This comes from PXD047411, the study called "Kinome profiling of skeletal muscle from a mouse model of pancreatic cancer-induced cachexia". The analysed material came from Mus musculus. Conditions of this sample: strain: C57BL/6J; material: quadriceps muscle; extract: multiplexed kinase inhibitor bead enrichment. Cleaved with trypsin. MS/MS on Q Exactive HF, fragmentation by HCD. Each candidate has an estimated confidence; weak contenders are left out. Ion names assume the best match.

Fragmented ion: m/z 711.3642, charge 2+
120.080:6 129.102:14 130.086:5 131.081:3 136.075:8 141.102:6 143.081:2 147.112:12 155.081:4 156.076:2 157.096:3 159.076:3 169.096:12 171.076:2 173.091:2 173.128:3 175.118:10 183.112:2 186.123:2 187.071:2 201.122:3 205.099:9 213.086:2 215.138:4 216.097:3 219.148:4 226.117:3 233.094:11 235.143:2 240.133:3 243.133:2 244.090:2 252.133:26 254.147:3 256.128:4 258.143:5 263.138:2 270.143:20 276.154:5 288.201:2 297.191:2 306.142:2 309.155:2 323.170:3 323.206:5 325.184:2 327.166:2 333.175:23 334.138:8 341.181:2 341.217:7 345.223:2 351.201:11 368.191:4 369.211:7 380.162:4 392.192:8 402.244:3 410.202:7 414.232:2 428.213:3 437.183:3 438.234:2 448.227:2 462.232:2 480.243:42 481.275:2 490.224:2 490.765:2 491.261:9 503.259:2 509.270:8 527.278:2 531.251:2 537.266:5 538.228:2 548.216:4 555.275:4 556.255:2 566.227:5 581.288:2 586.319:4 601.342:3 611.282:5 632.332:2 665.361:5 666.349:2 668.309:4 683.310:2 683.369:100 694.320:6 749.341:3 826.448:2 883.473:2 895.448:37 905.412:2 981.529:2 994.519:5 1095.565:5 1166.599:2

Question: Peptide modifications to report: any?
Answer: No reportable modification.

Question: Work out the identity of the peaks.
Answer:
y1-H2O	129.102
y1-NH3	130.086
a2	131.081
y1	147.112
b2	159.076
internal APA	240.133
internal PAT-H2O	252.133
b3	256.128
internal PAT	270.143
b4-H2O	309.155
b4	327.166
internal APAT	341.181
internal PATV	369.211
b5-H2O	410.202
b5	428.213
y8++	448.227
b6-H2O	509.270
b6	527.278
internal PPENV	537.266
internal PATVPD	581.288
y5	586.319
y12++	632.332
y6-H2O	665.361
y6-NH3	666.349
y6	683.369
y8	895.448
y9	994.519
y10	1095.565
y11	1166.599

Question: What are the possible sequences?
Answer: SAPATVPDPPENVK
Confidence: 0.99

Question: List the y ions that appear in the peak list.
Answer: y1, y5, y6, y8, y9, y10, y11 and y12.

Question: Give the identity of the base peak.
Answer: Peak m/z 683.369 -> y6: the last 6 residues (PPENVK), charge 1+.

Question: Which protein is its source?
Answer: Titin (Ttn, A2ASS6), residues 15371 to 15384.

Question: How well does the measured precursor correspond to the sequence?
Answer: The error is -4.2 ppm, given a calculated m/z of 711.3672.